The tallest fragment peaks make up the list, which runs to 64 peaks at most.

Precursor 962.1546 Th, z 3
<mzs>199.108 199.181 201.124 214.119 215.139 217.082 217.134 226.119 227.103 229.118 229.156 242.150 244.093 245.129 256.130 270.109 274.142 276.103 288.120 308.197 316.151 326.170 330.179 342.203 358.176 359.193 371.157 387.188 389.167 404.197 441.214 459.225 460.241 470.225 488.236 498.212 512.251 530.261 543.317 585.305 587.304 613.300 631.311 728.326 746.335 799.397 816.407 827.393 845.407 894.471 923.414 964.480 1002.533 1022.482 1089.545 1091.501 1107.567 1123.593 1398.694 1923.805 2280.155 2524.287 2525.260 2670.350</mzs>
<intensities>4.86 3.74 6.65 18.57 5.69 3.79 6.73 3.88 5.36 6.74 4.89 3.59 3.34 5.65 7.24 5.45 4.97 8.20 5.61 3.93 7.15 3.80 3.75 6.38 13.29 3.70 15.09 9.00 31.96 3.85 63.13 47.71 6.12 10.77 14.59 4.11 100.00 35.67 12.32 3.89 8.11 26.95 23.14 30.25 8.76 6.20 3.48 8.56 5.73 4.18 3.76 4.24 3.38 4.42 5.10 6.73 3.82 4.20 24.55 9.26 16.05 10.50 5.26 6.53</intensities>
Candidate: (+57.02)-GVFPFPEVSQHELSEINQFVGPLEK
Chance of being right: 40%
Alternatives: none of these, 60%
Measured neutral mass: 2883.442 Da
Marked peaks:
214.119  b2+
543.317  y5+
587.304  b5-H2O+
2280.155  y20+
2524.287  y22+

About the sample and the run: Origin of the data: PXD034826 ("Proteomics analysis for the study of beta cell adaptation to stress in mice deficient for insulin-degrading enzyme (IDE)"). The analysed material came from Mus musculus. The sample: strain: NOD; material: pancreatic islets. Digestion protease: trypsin. Instrument | timsTOF. Charge deconvolution was applied to those fragments whose charge was readable.